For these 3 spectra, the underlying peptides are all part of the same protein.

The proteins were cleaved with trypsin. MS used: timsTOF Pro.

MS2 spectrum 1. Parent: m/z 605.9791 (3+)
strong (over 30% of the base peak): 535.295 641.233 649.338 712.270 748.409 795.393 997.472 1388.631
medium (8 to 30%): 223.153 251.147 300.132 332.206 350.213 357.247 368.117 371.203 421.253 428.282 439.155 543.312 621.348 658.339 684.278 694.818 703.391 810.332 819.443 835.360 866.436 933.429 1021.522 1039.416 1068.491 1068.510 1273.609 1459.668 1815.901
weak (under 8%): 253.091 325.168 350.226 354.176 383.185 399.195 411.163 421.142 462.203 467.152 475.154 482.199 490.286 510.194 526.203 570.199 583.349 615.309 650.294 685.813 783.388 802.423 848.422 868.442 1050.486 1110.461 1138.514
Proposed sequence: HLVANNVAMAHDDAPLK
Conf.: confident, 99%
Matched peaks: 649.338 is b6 | 795.393 is y7 | 1388.631 is b13 | 535.295 is b5 | 997.472 is y9 | 748.409 is b7 | 439.155 is int. AHDD | 694.818 is b13(2+) | 332.206 is b3-H2O | 1068.510 is y10 | 819.443 is b8 | 866.436 is y8 | 368.117 is int. HDD | 658.339 is y6 | 428.282 is y4 | 1459.668 is b14 | 543.312 is y5 | 1273.609 is b12 | 357.247 is y3 | 421.253 is b4 | 251.147 is b2 | 1815.901 is prec | 350.213 is b3 | 223.153 is a2 | 1021.522 is b10 | 621.348 is a6 | 253.091 is int. HD | 399.195 is int. VANN | 783.388 is y15(2+) | 685.813 is b13-H2O(2+) | 1050.486 is y10-H2O | 325.168 is b6(2+) | 848.422 is y8-H2O | 802.423 is b8-NH3

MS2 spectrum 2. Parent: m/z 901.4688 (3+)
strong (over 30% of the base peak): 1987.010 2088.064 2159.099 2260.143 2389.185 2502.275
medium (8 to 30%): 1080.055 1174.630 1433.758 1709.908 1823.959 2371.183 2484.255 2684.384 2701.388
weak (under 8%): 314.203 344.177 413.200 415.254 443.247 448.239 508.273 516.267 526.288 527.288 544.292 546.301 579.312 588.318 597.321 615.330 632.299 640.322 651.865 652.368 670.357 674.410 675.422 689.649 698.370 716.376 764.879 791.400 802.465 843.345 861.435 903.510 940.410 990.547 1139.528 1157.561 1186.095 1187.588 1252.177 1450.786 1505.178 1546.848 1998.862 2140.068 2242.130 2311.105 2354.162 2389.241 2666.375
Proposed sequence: SLIETATYNYIMKPSSTGALITEAK
Conf.: confident, 99%
Matched peaks: 2389.185 is y22 | 2260.143 is y21 | 2159.099 is y20 | 2502.275 is y23 | 2088.064 is y19 | 1987.010 is y18 | 1080.055 is y20(2+) | 2484.255 is y23-H2O | 1823.959 is y17 | 1174.630 is y12 | 1433.758 is y14 | 2371.183 is y22-H2O | 1709.908 is y16 | 652.368 is y13(2+) M+1 | 2242.130 is y21-H2O | 314.203 is b3 | 443.247 is b4 | 1186.095 is y22-H2O(2+) | 651.865 is y13(2+) | 1546.848 is y15 | 544.292 is b5 | 802.465 is y8 | 615.330 is b6 | 698.370 is b7-H2O | 597.321 is b6-H2O | 448.239 is y4 | 716.376 is b7 | 990.547 is y10 | 415.254 is a4 | 1139.528 is b10-NH3 | 764.879 is b13(2+) | 526.288 is b5-H2O | 861.435 is b8-H2O | 674.410 is y6 | 903.510 is y9

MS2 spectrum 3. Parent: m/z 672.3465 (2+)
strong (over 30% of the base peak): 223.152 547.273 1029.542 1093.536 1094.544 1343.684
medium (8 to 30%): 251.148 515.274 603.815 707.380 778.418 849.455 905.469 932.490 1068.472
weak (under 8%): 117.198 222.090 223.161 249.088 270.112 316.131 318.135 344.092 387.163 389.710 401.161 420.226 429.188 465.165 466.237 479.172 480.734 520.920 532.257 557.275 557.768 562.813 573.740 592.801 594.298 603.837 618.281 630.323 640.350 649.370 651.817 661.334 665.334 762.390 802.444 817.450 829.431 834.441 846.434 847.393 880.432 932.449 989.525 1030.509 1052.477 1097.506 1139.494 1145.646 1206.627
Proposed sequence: HIPM[Oxidation]AALQSGFR
Conf.: confident, 99%
Matched peaks: 1094.544 is y10 M+1 | 1029.542 is y10-CH4SO | 1093.536 is y10 | 1343.684 is prec | 547.273 is y10(2+) | 223.152 is a2 | 849.455 is y8 | 251.148 is b2 | 778.418 is y7 | 515.274 is y10-CH4SO(2+) | 603.815 is y11(2+) | 932.490 is y9-CH4SO | 707.380 is y6 | 594.298 is y5 | 466.237 is y4 | 640.350 is prec-CH4SO(2+) | 316.131 is int. PM[Oxidation]A | 1206.627 is y11 | 389.710 is y7(2+)

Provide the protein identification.
Vitellogenin-like (LOC113039913, A0A6P6J7D4, Carassius auratus).